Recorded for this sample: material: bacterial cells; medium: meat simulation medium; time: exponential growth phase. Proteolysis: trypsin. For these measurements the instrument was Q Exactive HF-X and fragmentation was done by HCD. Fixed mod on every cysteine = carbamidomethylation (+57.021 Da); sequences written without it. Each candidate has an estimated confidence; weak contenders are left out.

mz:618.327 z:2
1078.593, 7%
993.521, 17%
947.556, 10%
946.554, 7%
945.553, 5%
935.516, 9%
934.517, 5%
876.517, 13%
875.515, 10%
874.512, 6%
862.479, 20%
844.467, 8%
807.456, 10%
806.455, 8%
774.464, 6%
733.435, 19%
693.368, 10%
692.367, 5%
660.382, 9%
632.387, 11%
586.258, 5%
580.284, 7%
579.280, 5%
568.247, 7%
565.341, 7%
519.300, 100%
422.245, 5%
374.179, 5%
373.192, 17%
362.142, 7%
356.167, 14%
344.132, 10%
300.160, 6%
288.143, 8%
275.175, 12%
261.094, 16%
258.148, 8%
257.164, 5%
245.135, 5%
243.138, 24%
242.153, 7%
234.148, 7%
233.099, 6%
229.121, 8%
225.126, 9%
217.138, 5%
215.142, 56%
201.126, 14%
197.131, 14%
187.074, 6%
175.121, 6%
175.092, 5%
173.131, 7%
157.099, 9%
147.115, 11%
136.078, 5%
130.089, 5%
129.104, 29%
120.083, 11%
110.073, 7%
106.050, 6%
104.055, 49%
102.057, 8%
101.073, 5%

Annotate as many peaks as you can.
147.115 y1 +K | 275.175 y2 +Q | 422.245 y3 +F | 519.300 y4 +P | 632.387 y5 +I | 733.435 y6 +T | 862.479 y7 +E | 993.521 y8 +M | 243.138 b2 +EL | 374.179 b3 +M | 129.104 y1-18 | 130.089 y1-17 | 257.164 y2-18 | 258.148 y2-17 | 844.467 y7-18 | 225.126 b2-18 | 356.167 b3-18 | 586.258 b5-18 | 102.057 a1 | 215.142 a2 | 217.138 int(LM-28) | 233.099 int(ME-28) | 245.135 int(LM) | 261.094 int(ME) | 344.132 int(MET-18) | 362.142 int(MET) | 373.192 int(PFQ) | 101.073 imm Q | 104.055 imm M | 120.083 imm F

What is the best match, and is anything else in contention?
ELMETIPFQK (99%)

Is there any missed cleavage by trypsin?
Missed sites: 0.

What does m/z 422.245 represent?
m/z 422.245 is y3: the last 3 residues (FQK), charge 1+.